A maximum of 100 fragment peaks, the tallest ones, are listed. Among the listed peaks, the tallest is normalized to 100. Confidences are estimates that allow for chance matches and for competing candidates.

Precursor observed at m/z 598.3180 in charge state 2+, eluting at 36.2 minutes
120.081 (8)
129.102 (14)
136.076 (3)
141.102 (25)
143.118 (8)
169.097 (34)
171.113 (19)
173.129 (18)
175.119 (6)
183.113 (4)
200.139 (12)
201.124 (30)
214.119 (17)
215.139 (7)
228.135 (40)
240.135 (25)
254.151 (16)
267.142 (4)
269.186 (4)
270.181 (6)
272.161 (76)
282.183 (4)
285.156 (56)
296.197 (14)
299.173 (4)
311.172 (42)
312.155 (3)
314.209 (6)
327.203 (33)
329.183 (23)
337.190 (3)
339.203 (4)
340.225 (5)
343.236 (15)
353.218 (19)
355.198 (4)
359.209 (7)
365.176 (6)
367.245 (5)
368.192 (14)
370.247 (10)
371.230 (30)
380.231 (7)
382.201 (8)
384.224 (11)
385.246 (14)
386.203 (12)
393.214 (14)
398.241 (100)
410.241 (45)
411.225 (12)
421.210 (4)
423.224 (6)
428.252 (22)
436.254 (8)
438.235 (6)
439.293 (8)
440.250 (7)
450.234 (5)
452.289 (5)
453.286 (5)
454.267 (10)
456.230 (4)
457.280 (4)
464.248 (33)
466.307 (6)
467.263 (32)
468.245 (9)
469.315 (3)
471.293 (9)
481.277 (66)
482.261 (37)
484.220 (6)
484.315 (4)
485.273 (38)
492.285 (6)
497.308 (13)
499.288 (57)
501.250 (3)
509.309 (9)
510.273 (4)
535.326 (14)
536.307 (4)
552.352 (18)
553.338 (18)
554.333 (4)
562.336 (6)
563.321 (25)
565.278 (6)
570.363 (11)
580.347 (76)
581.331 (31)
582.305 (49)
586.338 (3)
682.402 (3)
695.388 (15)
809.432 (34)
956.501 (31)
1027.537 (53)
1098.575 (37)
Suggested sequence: PAAFNLPFYR
Confidence: 0.99
Modifications: none
Error: +2.4 ppm
Intensity explained: 19%
Bond coverage: 7 of 9
Protein match: Fructose-1,6-bisphosphate aldolase/phosphatase (fbp, Q6M0F4)
Location: 136-145
Species: Methanococcus maripaludis
Precursor neutral mass: 1194.621 Da
Peaks accounted for: y_8 at 1027.537, y_4 at 582.305, y_9 at 1098.575, b_2 at 169.097, y_6 at 809.432, y_7 at 956.501, b_3 at 240.135, a_2 at 141.102, y_5 at 695.388, imm(F) at 120.081, y_1 at 175.119, y_4-NH3 at 565.278, b_5-NH3 at 484.220, b_5 at 501.250, imm(Y) at 136.076

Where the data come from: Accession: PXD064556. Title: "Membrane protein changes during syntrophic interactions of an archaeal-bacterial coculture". Organisms in this study: Nitratidesulfovibrio vulgaris str. Hildenborough and Methanococcus maripaludis S2. Recorded for this sample: treatment: monoculture; material: whole cells; medium: CCMA medium, anaerobic, 37 °C; time: stationary phase. The sample was digested using trypsin. For these measurements the instrument was Orbitrap Exploris 480 and fragmentation was done by HCD.